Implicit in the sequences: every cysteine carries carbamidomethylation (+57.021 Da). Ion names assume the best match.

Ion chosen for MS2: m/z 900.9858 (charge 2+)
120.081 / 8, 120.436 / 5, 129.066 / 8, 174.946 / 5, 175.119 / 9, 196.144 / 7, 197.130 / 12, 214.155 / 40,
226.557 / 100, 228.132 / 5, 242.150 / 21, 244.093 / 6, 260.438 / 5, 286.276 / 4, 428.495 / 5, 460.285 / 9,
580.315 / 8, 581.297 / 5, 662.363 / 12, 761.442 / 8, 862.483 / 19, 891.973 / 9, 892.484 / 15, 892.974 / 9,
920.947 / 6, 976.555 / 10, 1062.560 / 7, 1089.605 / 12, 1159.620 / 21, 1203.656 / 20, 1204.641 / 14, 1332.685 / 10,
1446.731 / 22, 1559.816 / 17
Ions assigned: 175.119 y1; 214.155 a2; 228.132 internal IN; 242.150 b2; 244.093 internal NE; 460.285 y4; 580.315 b5-18; 581.297 b5-17; 662.363 y6; 761.442 y7; 862.483 y8; 891.973 parent-18^2; 892.484 parent-17^2; 1089.605 y10; 1203.656 y11; 1332.685 y12; 1446.731 y13; 1559.816 y14
Likeliest peptide: QIINENNLTVMATIAR, confident
Calculated mass: 1799.9564 Da | Protein match: NAD binding dehydrogenase (FOMPIDRAFT_1021223, S8ETQ8) | Precursor neutral mass: 1799.957 Da

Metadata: Sample species: Fomitopsis pinicola. enzyme=trypsin. MS instrument: Orbitrap Exploris 480.